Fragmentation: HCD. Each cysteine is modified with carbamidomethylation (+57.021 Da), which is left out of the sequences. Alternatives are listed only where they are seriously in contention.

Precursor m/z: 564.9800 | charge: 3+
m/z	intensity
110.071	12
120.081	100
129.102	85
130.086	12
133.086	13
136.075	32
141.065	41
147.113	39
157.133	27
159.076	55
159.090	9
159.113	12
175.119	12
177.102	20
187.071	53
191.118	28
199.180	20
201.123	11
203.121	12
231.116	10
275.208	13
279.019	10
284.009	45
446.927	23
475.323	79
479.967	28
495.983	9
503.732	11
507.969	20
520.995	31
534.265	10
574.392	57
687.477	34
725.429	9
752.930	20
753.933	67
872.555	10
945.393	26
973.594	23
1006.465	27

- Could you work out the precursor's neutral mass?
  Subtract 1.00728 from the m/z and multiply the result by 3: 1691.918 Da.

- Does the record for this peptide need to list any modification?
  None.

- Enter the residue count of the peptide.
  The peptide has 16 residues.

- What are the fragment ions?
  147.113: y1, 275.208: y2, 475.323: y4, 574.392: y5, 687.477: y6, 872.555: y8, 973.594: y9, 725.429: y13 2+, 753.933: y14 2+, 187.071: b2, 1006.465: b10, 503.732: b10 2+, 129.102: y1-H2O, 130.086: y1-NH3, 159.076: a2, 201.123: int. SL, 110.071: imm. H

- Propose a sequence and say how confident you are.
  1. GEGPEHLTGQLVSLKK - 0.99

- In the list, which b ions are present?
  b2 and b10.